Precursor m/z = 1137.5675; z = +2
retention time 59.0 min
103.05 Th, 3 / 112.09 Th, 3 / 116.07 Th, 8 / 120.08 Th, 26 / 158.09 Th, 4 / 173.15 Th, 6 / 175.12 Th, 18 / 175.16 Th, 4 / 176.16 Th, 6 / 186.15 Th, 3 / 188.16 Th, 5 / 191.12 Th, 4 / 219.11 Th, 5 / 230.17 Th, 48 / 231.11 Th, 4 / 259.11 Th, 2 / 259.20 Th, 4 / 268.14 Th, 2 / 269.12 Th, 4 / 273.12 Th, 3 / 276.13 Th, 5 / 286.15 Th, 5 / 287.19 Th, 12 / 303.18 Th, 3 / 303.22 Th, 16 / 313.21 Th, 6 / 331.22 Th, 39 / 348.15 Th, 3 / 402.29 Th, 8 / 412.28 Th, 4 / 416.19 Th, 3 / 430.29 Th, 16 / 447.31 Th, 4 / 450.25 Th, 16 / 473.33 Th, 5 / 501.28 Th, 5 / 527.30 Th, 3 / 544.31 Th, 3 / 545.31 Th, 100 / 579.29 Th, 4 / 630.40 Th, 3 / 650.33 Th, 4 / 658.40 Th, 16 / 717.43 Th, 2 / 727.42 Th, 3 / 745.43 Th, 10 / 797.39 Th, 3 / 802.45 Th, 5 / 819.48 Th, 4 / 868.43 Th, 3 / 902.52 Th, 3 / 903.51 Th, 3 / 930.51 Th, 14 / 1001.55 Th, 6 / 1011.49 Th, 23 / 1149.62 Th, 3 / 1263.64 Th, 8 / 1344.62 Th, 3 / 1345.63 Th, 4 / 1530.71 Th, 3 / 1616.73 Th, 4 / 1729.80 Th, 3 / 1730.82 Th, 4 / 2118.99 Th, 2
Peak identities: y1 +R at 175.12, y2 +Q at 303.18, y3 +F at 450.25, y4 +E at 579.29, y5 +A at 650.33, y6 +F at 797.39, y7 +A at 868.43, y8 +E(+14.02) at 1011.49, y11 +AFD at 1344.62, y14 +SGQ at 1616.73, b1 +(+229.16)-T at 331.22, b2 +V at 430.29, b3 +D at 545.31, b4 +L at 658.40, b5 +S at 745.43, b6 +G at 802.45, b7 +Q at 930.51, b8 +A at 1001.55, b10 +FD at 1263.64, y1-NH3 at 158.09, y2-NH3 at 286.15, b2-H2O at 412.28, b3-H2O at 527.30, b5-H2O at 727.42, a1 at 303.22, a2 at 402.29, a4 at 630.40, a5 at 717.43, a7 at 902.52, internal-AF-CO at 191.12, internal-AF at 219.11, internal-SGQ at 273.12, internal-FQ at 276.13, internal-FAE at 348.15, R-NH3 immonium at 112.09, F immonium at 120.08, cleaved tag at 230.17, a7 iso1 at 903.51, y11 iso1 at 1345.63
Ranked matches:
1. (+229.16)-TVDLSGQAFDE(+14.02)AFAEFQR (highly likely, 90%)
Formula: C99[13C]4H153N24[15N]O33; Calculated mass: 2273.1167 Da; Precursor mass error: +1.6 ppm; Share of listed intensity explained: 80%; Protein: Myomesin-1 (Myom1, Q62234); Protein's organism: Mus musculus; Neutral mass: 2273.120 Da; Order not shown by the fragments: F9-D10

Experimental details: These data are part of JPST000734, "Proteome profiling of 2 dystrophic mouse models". The sample comes from Mus musculus. Sample conditions: strain: C57BL/6 background; material: tibialis anterior muscle; health: mixed: healthy and Duchenne muscular dystrophy models; multiplexed genotypes: wild type, mdx, mdx52 (3 mice each); fraction: IEF fraction 11. Peptides were produced with trypsin as the protease. Data were collected with HCD fragmentation on Q Exactive.